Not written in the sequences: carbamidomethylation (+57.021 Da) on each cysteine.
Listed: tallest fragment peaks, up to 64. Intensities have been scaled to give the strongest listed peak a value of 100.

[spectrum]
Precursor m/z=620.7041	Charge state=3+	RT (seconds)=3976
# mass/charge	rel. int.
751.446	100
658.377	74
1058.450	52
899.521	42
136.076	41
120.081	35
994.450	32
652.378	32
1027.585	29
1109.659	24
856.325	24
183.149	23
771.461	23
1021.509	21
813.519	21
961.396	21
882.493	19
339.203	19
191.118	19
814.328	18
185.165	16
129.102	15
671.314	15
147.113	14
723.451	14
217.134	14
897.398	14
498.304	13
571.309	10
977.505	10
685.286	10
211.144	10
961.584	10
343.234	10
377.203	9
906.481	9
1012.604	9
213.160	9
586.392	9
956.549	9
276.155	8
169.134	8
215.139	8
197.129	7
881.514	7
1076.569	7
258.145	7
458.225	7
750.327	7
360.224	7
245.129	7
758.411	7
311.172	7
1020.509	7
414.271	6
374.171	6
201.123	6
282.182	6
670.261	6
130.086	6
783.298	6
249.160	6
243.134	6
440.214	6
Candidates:
1. KGVNVPGVPIQLPAITEK [secure]
Modified residues: none
Elemental formula: C85H146N22O24
Theoretical neutral mass: 1859.0880 Da
Error: +1.3 ppm
Backbone bonds with an ion: 10 of 17
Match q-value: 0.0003
Observed mass: 1859.090 Da
Order not shown by the fragments: K1-V5, P6-G7, P13-I15
Fragment ions: 129.102 is y1-18, 130.086 is y1-17, 147.113 is y1, 191.118 is b4-18^2+, 258.145 is y2-18, 276.155 is y2, 282.182 is int. LPA, 311.172 is int. NVP, 339.203 is int. PIQ, 377.203 is y3, 498.304 is b5, 652.378 is b7, 658.377 is y6, 723.451 is a8, 751.446 is b8, 771.461 is y7, 881.514 is y8-18, 882.493 is y8-17, 899.521 is y8, 961.584 is b10, 1012.604 is y9, 1109.659 is y10
Probable second peptide in the scan: IGSAIEYAPFEFM[Oxidation]DEK, charge 3, m/z 621.62; its peaks: 571.309 is b6, 685.286 is y5, 814.328 is y6, 961.396 is y7, 1058.450 is y8

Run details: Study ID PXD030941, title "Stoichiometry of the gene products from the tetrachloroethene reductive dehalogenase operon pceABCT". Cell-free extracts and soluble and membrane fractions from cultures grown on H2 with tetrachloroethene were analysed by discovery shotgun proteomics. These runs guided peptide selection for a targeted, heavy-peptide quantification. Protease used: trypsin. What were the spectra measured on? Orbitrap Exploris 480.